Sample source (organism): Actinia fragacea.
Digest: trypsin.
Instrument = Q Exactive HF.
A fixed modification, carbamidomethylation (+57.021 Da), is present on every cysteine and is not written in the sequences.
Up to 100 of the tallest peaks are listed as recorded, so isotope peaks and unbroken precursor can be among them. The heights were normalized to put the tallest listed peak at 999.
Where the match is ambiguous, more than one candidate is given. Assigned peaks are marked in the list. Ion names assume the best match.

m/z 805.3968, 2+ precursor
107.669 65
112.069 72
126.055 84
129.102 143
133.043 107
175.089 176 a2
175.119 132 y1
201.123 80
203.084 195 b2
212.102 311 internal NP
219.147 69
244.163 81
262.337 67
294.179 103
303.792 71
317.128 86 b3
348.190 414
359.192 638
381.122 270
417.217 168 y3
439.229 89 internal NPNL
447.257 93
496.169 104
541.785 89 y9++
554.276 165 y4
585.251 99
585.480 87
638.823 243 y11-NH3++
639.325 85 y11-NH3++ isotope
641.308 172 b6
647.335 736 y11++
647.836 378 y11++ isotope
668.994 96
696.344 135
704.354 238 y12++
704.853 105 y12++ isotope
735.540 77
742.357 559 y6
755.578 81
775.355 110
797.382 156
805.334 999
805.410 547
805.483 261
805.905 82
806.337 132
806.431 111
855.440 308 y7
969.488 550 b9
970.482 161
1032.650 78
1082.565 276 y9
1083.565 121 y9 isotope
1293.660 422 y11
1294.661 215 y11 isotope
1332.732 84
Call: AMNPNLNITSHQNR
Confidence: firm, 99%
Modifications: none | Elemental formula: C65H108N24O22S | Mass error: -0.0 ppm | Intensity explained: 50% | Bond coverage: 10 of 13 | Neutral mass: 1608.779 Da | Stretches of unproven order: A1-M2, P4-N5, Q12-N13